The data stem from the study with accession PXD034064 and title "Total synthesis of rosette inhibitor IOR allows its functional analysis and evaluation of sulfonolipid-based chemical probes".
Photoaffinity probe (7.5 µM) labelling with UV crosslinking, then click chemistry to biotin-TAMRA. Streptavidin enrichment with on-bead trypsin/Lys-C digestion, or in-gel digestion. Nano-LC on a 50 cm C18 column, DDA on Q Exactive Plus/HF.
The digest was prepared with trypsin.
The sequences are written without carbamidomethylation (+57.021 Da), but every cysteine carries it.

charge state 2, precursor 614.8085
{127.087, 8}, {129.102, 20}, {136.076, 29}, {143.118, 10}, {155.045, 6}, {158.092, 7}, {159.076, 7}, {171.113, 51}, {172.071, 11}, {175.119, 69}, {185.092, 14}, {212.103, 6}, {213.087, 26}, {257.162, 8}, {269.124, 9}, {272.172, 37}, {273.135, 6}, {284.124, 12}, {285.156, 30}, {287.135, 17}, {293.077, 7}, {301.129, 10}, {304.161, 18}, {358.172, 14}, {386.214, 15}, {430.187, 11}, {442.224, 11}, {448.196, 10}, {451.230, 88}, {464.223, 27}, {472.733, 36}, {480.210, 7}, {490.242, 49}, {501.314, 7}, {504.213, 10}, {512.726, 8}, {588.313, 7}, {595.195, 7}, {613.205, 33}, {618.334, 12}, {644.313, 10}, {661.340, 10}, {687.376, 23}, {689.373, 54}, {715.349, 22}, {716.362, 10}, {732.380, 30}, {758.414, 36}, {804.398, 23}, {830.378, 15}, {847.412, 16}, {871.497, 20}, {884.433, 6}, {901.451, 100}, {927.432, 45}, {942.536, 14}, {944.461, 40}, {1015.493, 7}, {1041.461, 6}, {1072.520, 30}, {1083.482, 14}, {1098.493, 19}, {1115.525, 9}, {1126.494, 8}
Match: IGNPDAK(+43.01)WER (strong)
PTMs: carbamylation on K7
Elemental formula: C53H81N17O17
Share of listed intensity explained: 48%
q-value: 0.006
Species: Echinicola pacifica
Measured neutral mass: 1227.602 Da
Stretches of unproven order: none
Labelled peaks: 143.118 = a2; 158.092 = y1-NH3; 171.113 = b2; 172.071 = int(GN); 175.119 = y1; 185.092 = int(PD-CO); 212.103 = int(NP); 213.087 = int(PD); 257.162 = a3; 269.124 = int(GNP); 284.124 = int(PDA); 285.156 = b3; 287.135 = y2-NH3; 304.161 = y2; 358.172 = int(DAK(+43.01)); 464.223 = y7-NH3(2+); 472.733 = y7(2+); 480.210 = b5-NH3; 490.242 = y3; 644.313 = y4-NH3; 661.340 = y4; 715.349 = y5-NH3; 732.380 = y5; 830.378 = y6-NH3; 847.412 = y6; 927.432 = y7-NH3; 944.461 = y7; 1098.493 = y9-NH3; 1115.525 = y9